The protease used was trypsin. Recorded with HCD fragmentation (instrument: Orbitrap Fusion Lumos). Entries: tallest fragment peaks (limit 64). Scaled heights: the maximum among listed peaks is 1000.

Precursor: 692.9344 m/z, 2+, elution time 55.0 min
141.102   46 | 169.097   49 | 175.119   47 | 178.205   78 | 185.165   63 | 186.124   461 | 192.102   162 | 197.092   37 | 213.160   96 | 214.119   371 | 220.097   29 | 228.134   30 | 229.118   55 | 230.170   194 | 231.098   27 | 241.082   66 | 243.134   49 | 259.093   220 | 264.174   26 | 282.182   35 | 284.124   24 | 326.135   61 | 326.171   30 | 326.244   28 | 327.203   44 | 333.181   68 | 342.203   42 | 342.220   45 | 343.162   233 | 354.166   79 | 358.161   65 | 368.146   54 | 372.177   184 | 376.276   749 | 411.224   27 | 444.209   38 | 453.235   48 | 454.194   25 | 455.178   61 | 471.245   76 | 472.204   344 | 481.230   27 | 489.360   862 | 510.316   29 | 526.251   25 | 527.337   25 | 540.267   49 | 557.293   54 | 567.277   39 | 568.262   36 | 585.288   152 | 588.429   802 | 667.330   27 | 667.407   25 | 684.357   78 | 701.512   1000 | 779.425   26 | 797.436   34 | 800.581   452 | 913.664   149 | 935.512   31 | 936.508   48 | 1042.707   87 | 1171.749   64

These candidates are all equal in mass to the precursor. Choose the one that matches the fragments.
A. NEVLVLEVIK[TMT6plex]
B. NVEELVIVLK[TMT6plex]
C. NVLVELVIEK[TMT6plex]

Which one? B, NVEELVIVLK[TMT6plex]. b and y ions matched in the spectrum: 6 for A, 14 for B and 4 for C.

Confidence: confident
Labelled peaks: 185.17: int(LV-CO), 186.12: a2, 197.09: b2-NH3, 213.16: int(LV), 214.12: b2, 229.12: int(VE), 230.17: cleaved tag, 231.10: int(EE-CO), 241.08: int(EE-H2O), 243.13: int(EL), 259.09: int(EE), 326.14: b3-NH3, 326.24: int(LVI), 342.20: int(ELV), 343.16: b3, 354.17: int(EEL-H2O), 358.16: int(VEE), 372.18: int(EEL), 376.28: y1, 444.21: a4, 454.19: b4-H2O, 455.18: b4-NH3, 471.25: int(VEEL), 472.20: b4, 489.36: y2, 557.29: a5, 567.28: b5-H2O, 568.26: b5-NH3, 585.29: b5, 588.43: y3, 667.33: b6-NH3, 684.36: b6, 701.51: y4, 779.43: b7-H2O, 797.44: b7, 800.58: y5, 913.66: y6, 1042.71: y7, 1171.75: y8